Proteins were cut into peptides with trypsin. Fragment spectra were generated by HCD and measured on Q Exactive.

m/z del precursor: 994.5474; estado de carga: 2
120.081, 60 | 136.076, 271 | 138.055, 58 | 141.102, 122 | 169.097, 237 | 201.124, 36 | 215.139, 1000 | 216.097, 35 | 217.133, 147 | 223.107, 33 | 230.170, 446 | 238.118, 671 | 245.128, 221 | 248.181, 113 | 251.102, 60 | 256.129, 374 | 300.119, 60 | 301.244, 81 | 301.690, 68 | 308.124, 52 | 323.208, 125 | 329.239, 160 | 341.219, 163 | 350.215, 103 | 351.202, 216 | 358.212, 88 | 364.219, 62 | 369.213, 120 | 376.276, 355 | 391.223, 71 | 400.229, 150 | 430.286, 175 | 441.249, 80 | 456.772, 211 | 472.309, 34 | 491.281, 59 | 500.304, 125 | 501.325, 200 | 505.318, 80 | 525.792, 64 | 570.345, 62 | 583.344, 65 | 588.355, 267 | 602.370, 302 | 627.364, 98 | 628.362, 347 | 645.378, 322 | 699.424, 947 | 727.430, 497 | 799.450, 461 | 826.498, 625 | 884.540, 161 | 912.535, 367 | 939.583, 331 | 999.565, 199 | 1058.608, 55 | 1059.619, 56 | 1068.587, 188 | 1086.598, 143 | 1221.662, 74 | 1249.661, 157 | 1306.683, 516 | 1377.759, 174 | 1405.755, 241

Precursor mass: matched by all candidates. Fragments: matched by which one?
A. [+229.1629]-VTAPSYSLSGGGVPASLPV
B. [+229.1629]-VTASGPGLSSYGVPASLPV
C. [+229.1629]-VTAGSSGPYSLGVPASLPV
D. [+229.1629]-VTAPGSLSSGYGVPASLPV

Which one? B, [+229.1629]-VTASGPGLSSYGVPASLPV. Count of matched b and y ions: 8 for A, 14 for B, 9 for C and 9 for D.

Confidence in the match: secure, 99%
Assignments: 215.139 (y2), 583.344 (y6), 329.239 (b1), 430.286 (b2), 501.325 (b3), 588.355 (b4), 645.378 (b5), 799.450 (b7), 912.535 (b8), 999.565 (b9), 1086.598 (b10), 1249.661 (b11), 1306.683 (b12), 1405.755 (b13), 570.345 (b4-H2O), 627.364 (b5-H2O), 1068.587 (b10-H2O), 301.244 (a1), 884.540 (a8), 1058.608 (a10), 1221.662 (a11), 1377.759 (a13), 216.097 (internal ASG), 238.118 (internal PAS-H2O), 256.129 (internal PAS), 308.124 (internal SYG), 369.213 (internal PASL), 136.076 (imm Y), 230.170 (tag ion), 1059.619 (a10 isotope)